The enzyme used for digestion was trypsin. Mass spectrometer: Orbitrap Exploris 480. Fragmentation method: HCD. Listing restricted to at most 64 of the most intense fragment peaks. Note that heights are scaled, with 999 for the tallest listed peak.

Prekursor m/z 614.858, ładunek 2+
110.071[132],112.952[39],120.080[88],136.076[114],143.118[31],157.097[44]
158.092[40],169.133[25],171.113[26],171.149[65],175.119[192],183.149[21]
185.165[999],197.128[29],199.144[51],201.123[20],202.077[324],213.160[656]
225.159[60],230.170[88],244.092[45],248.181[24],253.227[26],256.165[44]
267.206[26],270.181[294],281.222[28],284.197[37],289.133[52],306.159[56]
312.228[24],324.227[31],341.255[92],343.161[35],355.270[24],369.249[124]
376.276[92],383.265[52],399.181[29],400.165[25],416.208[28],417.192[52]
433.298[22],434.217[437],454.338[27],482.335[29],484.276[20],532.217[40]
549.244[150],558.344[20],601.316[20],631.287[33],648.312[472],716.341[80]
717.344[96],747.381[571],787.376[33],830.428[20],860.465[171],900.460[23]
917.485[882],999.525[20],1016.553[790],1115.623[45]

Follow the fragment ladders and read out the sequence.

The precursor ion (m/z 614.858, charge 2+) has a neutral mass of 1227.701 Da.

y series (read from the C-terminus; start 19.018, water plus a proton):
y1 175.119: +156.101 = R
y2 306.159: +131.040 = M
y3 434.217: +128.058 = Q
y4 549.244: +115.027 = D
y5 648.312: +99.068 = V
y6 747.381: +99.069 = V
y7 860.465: +113.084 = L/I
y8 917.485: +57.020 = G
y9 1016.553: +99.068 = V
y10 1115.623: +99.070 = V
Beyond the last y ion, up to the whole peptide (MH+): 113.09 = L/I

b series, N-terminal end first, starting from the mass of a proton (1.007):
b2 213.160: +212.153 = a gap that may be L/I + V (this step gives no order)
b3 312.228: +99.068 = V
b4 369.249: +57.021 = G
b5 482.335: +113.086 = L/I

Peptide match LVVGLVVDQMR; calc. mass 1227.701 Da. Note that the steps do not separate L from I.

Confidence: 99%
Identified fragments: a2 at 185.165, y8 at 917.485, y9 at 1016.553, b2 at 213.160, y6 at 747.381, y5 at 648.312, y3 at 434.217, int. VGL at 270.181, y1 at 175.119, y7 at 860.465, y4 at 549.244, b4 at 369.249, a4 at 341.255, int. VV-CO at 171.149, y2 at 306.159, y2-NH3 at 289.133, y3-NH3 at 417.192, int. VV at 199.144, int. DQ at 244.092, y10 at 1115.623, int. VVG at 256.165, int. VG at 157.097, y1-NH3 at 158.092, y4-NH3 at 532.217, int. VDQ at 343.161, y5-NH3 at 631.287, int. GL-CO at 143.118, b5 at 482.335, y3-H2O at 416.208, a5 at 454.338, int. GL at 171.113, b3 at 312.228, y8-NH3 at 900.460, y9-NH3 at 999.525